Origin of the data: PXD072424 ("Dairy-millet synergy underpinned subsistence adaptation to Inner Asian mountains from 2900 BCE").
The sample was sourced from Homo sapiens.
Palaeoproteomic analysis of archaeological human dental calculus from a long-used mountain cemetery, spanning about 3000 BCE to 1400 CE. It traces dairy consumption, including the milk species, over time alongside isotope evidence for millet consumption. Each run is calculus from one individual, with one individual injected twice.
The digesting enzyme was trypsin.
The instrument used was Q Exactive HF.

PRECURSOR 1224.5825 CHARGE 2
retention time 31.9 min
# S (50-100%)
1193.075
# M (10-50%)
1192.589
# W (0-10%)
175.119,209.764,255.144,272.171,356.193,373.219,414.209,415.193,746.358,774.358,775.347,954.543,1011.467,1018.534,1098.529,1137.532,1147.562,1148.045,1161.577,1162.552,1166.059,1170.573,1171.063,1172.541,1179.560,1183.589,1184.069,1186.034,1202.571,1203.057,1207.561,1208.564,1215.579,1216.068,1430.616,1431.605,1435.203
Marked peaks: 175.119 (y1 +R), 272.171 (y2 +P), 373.219 (y3 +T), 1018.534 (y9), 414.209 (b3 +RQE), 774.358 (b6 +C(cam)SI), 1430.616 (b12), 255.144 (y2-NH3), 356.193 (y3-NH3), 954.543 (y9-CH4SO), 746.358 (a6), 1215.579 (precursor-H2O^2), 1216.068 (precursor-NH3^2)
Assignment: RQEC(cam)SIPVC(cam)GQDQVTVAM(ox)TPR
Chance of being right: 90%
Modified residues: carbamidomethylation on C4, carbamidomethylation on C9 and oxidation on M18
Chemical formula: C98H166N32O35S3
Monoisotopic mass: 2447.1355 Da
Cleavages seen: 6 of 20
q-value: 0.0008